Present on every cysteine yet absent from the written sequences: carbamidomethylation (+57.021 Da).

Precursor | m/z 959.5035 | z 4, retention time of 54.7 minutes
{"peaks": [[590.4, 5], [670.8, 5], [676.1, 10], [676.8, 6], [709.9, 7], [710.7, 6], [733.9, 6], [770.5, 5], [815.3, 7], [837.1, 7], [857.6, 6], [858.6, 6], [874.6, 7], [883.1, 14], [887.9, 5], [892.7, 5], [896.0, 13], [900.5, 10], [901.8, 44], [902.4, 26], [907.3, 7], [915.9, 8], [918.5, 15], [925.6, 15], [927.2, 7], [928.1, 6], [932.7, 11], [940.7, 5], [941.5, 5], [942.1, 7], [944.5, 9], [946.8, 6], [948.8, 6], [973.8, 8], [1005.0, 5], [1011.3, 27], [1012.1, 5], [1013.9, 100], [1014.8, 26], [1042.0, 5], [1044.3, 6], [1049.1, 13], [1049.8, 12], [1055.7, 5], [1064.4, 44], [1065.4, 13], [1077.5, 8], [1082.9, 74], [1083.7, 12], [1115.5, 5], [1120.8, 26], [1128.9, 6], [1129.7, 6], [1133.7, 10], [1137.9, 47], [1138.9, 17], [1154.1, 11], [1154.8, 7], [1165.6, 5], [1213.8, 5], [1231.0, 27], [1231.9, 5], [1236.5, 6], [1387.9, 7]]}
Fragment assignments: 915.9 is y(17)^2+, 1013.9 is y(19)^2+, 1064.4 is y(20)^2+, 1137.9 is y(21)^2+, 1231.0 is y(22)^2+, 901.8 is y(25)^3+, 1049.1 is y(30)^3+, 1082.9 is y(31)^3+, 1154.1 is y(33)^3+, 590.4 is b(6), 918.5 is b(9), 1133.7 is b(12), 900.5 is b(9)-H2O, 1115.5 is b(12)-H2O, 676.1 is y(19)^3+ or y(13)-H2O^2+
Sequence: GASCTITNIGSAGGQWFTPVINHPEVAILGIGRIAEK (prob. 0.90)
Chemical formula: C170H272N48O51S
Theoretical neutral mass: 3833.9887 Da
Precursor error: -1.0 ppm
Matched intensity: 49%
Bond coverage: 10 of 36
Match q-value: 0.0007
Source protein: Dihydrolipoyllysine-residue acetyltransferase component of pyruvate dehydrogenase complex (pdhC, P21883)
Measured neutral mass: 3833.985 Da

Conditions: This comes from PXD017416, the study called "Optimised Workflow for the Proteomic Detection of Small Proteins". Taxonomy: Bacillus subtilis subsp. subtilis str. 168. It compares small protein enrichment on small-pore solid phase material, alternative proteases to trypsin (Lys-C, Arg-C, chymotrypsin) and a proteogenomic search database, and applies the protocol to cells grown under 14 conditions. Sample conditions: strain: 168 trp+; material: cells (intracellular proteins); extract: Lys-C digest; method: LTQ Orbitrap Elite, CID. Protease for the digest: trypsin. Peptide fragmentation: CID. Fragment tolerance: 0.5 m/z.